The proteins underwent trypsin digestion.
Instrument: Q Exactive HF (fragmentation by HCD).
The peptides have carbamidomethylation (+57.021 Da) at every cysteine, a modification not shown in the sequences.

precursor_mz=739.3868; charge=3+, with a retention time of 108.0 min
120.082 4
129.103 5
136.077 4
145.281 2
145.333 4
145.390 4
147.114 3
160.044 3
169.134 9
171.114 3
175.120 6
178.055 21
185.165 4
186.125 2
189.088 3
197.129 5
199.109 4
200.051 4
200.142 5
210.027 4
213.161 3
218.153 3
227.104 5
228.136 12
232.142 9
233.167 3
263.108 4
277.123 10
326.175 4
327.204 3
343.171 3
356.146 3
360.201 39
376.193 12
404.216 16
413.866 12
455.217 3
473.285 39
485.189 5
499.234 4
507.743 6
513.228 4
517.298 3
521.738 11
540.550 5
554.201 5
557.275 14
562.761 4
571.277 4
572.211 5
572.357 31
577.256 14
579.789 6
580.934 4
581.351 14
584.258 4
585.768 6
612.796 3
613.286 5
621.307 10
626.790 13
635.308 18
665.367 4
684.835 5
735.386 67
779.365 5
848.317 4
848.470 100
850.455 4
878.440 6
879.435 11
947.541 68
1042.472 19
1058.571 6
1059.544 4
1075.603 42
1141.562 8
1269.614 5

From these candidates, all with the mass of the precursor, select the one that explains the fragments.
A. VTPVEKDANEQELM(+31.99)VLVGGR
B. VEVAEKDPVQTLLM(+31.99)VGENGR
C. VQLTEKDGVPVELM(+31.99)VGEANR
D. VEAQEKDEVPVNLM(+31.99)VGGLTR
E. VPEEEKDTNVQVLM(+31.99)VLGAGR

Option: E; peptide: VPEEEKDTNVQVLM(+31.99)VLGAGR. Series b and y, matched ions: 2 for A, 2 for B, 3 for C, 1 for D and 19 for E.

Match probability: 0.90
Assigned peaks: a2 (169.134); int. LG (171.114); y1 (175.120); int. VL-CO (185.165); b2 (197.129); int. PE-CO (199.109); int. VQ-CO (200.142); int. VL (213.161); int. PE (227.104); int. VQ (228.136); y2 (232.142); int. M(+31.99)V (263.108); int. LM(+31.99) (277.123); b3 (326.175); int. VQV (327.204); y4-NH3 (343.171); int. PEE (356.146); y4 (360.201); int. VLM(+31.99) (376.193); b4 (455.217); y5 (473.285); int. PEEE (485.189); b9-NH3 2+ (513.228); b9 2+ (521.738); b10-NH3 2+ (562.761); b10 2+ (571.277); y6 (572.357); b5 (584.258); int. PEEEK (613.286); b11-NH3 2+ (626.790); b11 2+ (635.308); b12 2+ (684.835); y7 (735.386); y8 (848.470); y9 (947.541); b9 (1042.472); y10-NH3 (1058.571); y10 (1075.603); b11 (1269.614)